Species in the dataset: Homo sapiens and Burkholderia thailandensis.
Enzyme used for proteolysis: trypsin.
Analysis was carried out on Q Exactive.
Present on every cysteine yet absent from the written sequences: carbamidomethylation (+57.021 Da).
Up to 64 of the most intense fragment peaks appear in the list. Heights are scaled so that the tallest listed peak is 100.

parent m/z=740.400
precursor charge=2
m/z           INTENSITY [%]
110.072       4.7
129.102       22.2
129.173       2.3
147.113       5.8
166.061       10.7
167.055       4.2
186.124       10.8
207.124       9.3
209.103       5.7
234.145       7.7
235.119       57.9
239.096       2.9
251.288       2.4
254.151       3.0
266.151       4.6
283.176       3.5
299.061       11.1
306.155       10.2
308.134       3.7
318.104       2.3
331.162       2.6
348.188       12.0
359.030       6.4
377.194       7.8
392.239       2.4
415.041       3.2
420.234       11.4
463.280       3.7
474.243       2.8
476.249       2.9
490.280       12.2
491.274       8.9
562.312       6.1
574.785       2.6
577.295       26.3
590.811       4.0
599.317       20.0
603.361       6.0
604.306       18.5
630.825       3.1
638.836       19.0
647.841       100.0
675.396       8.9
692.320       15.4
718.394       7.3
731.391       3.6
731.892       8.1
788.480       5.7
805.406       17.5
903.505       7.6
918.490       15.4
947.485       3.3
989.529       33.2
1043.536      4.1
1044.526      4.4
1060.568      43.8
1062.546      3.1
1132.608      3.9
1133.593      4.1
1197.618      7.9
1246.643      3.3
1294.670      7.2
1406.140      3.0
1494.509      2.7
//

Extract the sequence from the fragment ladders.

In neutral form, the 2+ precursor at m/z 740.400 has a mass of 1478.785 Da.

y ladder, read from the C-terminal end, beginning with water plus a proton (19.018):
y1 147.113: +128.095 = K
y2 234.145: +87.032 = S
y3 348.188: +114.043 = N
y4 476.249: +128.061 = Q
y5 577.295: +101.046 = T
y6 692.320: +115.025 = D
y7 805.406: +113.086 = L/I
y8 918.490: +113.084 = L/I
y9 989.529: +71.039 = A
y10 1060.568: +71.039 = A
y11 1197.618: +137.050 = H
y12 1294.670: +97.052 = P
Remaining mass between the last y ion and MH+: 185.12 = tentatively G + K, order unknown

We read the b series from the N-terminus, starting from a proton (1.007):
b2 186.124: +185.117 = tentatively G + K, order unknown
b3 283.176: +97.052 = P
b4 420.234: +137.058 = H
b5 491.274: +71.040 = A
b6 562.312: +71.038 = A
b7 675.396: +113.084 = L/I
b8 788.480: +113.084 = L/I
b9 903.505: +115.025 = D
b11 1132.608: +229.103 = tentatively Q + T, order unknown
b12 1246.643: +114.035 = N
Last b ion to MH+ minus water: 215.14 = tentatively K + S, order unknown

Sequence with mass gaps: <185.117>PHAALLDTQNSK. Each L may be isoleucine.

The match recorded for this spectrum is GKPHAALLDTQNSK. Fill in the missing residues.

GK weighs 185.116, for the gap of 185.117.
The peptide's calculated mass is 1478.784 Da.

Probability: 99%
Ions assigned:
- 147.113: y1
- 234.145: y2
- 348.188: y3
- 476.249: y4
- 577.295: y5
- 692.320: y6
- 805.406: y7
- 918.490: y8
- 989.529: y9
- 1060.568: y10
- 1197.618: y11
- 599.317: y11(2+)
- 1294.670: y12
- 647.841: y12(2+)
- 186.124: b2
- 283.176: b3
- 420.234: b4
- 491.274: b5
- 562.312: b6
- 675.396: b7
- 788.480: b8
- 903.505: b9
- 1132.608: b11
- 1246.643: b12
- 129.102: y1-H2O
- 331.162: y3-NH3
- 1043.536: y10-NH3
- 590.811: y11-NH3(2+)
- 638.836: y12-H2O(2+)
- 266.151: b3-NH3
- 474.243: b5-NH3
- 392.239: a4
- 463.280: a5
- 731.391: precursor-H2O(2+)
- 731.892: precursor-NH3(2+)
- 207.124: int. PH-CO
- 209.103: int. HA
- 235.119: int. PH
- 306.155: int. PHA
- 377.194: int. PHAA
- 490.280: int. PHAAL
- 603.361: int. PHAALL
- 110.072: imm(H)